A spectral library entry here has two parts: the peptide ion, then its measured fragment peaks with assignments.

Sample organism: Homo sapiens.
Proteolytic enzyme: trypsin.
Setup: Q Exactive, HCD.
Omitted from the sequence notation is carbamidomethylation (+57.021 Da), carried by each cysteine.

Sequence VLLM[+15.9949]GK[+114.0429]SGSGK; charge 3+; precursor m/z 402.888
110.072	77	?
115.051	15	?
120.081	8	?
129.019	13	?
129.103	62	y1-18
130.087	21	y1-17
136.076	12	?
141.103	21	?
147.113	37	y1
157.014	19	?
166.061	29	?
169.134	7	?
175.119	15	?
180.102	80	?
185.081	29	?
185.165	100	a2
186.124	10	y2-18
197.129	19	?
199.181	31	?
201.124	11	?
204.135	20	y2
209.103	7	?
209.140	13	?
213.160	27	b2
218.950	7	?
218.964	8	?
220.108	15	?
227.176	13	?
237.135	37	?
244.101	12	?
251.150	8	?
253.094	13	?
261.127	13	?
274.187	7	?
291.167	8	y3
310.177	14	?
322.182	47	?
348.188	14	y4
350.219	7	?
354.181	100	?
371.717	10	?
384.189	8	?
386.204	10	?
409.213	15	y8-64^2
412.701	10	?
435.220	44	y5
441.211	15	y8^2
457.212	9	?
463.745	32	?
465.753	11	y9-64^2
469.243	8	?
497.753	13	y9^2
499.264	8	?
506.299	28	?
547.790	11	?
570.298	30	?
620.336	7	?
674.397	15	?
677.361	13	y6
707.358	7	?
734.381	47	y7
789.424	16	?
817.421	12	y8-64
881.415	10	y8
Assignment confidence: 99%

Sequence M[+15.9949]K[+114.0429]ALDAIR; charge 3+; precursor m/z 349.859
102.056	17	?
110.072	7	?
115.051	22	?
116.071	10	?
121.087	6	?
129.103	30	?
130.087	6	?
141.103	26	?
147.113	11	?
157.134	34	AL-28 internal
158.093	19	y1-17
159.077	8	?
165.049	6	?
165.070	10	?
173.129	36	?
175.119	100	y1
185.129	11	AL internal
197.129	9	?
201.123	8	?
202.602	11	?
205.132	6	?
213.147	7	?
215.139	7	?
215.628	7	?
217.882	13	?
217.895	14	?
229.625	6	?
232.141	13	?
241.658	9	?
244.166	15	?
245.146	7	?
265.144	15	?
271.140	7	?
271.177	15	y2-17
276.138	7	?
288.204	41	y2
300.156	7	ALD internal
304.162	14	?
314.183	14	K[+114.0429]A internal
321.221	8	?
324.167	10	?
332.113	8	?
332.150	9	?
333.160	7	?
342.178	8	?
345.225	7	?
359.241	86	y3
385.221	7	?
386.223	8	?
390.182	13	b2
397.220	8	b3-64
404.197	9	?
417.246	13	?
418.249	15	?
427.247	9	?
456.258	10	y4-18
458.243	8	?
461.219	14	b3
474.269	89	y4
529.280	8	?
546.289	9	?
547.292	15	?
587.353	20	y5
658.391	14	y6
Assignment confidence: 99%

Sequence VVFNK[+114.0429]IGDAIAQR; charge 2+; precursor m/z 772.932
101.072	5	imm Q
102.056	4	?
110.072	13	?
120.081	43	imm F
127.087	5	?
129.103	14	?
130.087	4	?
133.043	3	?
136.076	18	?
141.103	4	?
143.118	5	?
147.113	7	?
157.134	7	?
171.150	43	a2
173.129	5	?
175.119	27	y1
195.088	3	?
199.144	38	b2
199.181	4	?
201.124	4	?
215.140	3	?
218.146	15	?
226.119	4	?
228.135	4	?
234.124	6	FN-28 internal
237.135	4	?
243.146	5	?
258.145	3	?
262.119	11	FN internal
271.140	3	?
279.145	3	?
283.144	5	?
286.152	5	y2-17
301.191	4	?
302.404	5	?
303.179	10	y2
328.234	4	K[+114.0429]I-28 internal
340.162	6	?
346.213	5	b3
356.230	7	K[+114.0429]I internal
357.190	19	y3-17
374.216	31	y3
374.241	4	?
385.183	4	?
470.273	10	y4-17
487.230	11	?
487.299	12	y4
504.258	25	FNK[+114.0429] internal
543.308	5	y9^2
558.338	45	y5
572.321	4	?
600.325	6	y10^2
617.342	11	FNK[+114.0429]I internal
672.838	4	?
673.368	8	y6
674.364	11	?
702.395	6	b5
713.363	4	y7-17
715.911	4	?
730.386	100	y7
843.471	67	y8
1085.611	12	y9
1199.652	8	y10
1346.720	7	y11
Assignment confidence: 99%